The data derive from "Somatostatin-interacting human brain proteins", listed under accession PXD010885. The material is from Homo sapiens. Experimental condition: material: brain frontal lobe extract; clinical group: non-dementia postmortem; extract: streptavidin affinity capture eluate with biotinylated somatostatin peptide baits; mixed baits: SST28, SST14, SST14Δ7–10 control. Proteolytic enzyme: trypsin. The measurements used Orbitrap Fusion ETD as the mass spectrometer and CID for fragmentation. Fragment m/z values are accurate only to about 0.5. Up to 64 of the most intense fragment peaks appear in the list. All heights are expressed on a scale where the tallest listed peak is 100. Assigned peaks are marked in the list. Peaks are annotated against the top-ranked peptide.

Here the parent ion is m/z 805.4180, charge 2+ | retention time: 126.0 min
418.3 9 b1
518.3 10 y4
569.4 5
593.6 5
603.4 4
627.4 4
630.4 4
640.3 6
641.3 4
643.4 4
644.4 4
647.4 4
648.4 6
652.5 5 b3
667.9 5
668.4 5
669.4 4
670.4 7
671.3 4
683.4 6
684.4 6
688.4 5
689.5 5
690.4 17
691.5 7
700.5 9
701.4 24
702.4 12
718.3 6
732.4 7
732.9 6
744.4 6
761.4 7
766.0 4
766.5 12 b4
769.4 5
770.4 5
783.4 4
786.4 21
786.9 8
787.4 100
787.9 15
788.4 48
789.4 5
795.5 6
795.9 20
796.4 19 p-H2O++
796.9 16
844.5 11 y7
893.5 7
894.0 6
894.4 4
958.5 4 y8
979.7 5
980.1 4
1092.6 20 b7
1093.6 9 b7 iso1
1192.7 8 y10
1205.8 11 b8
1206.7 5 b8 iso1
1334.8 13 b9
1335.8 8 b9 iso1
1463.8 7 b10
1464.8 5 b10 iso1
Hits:
1) (itraq8)-LSFNPTQLEEQ, 0.99
PTMs: an iTRAQ 8-plex tag on the N-terminus | Formula: C64[13C]7H112N17[15N]O24 | Calculated mass: 1608.8302 Da | Protein: Beta-lactoglobulin (LGB, P02754) | Protein's organism: Bos taurus | Cleavage: one end was not made by the enzyme | Order not fixed by the main ion series: S2-F3, P5-Q7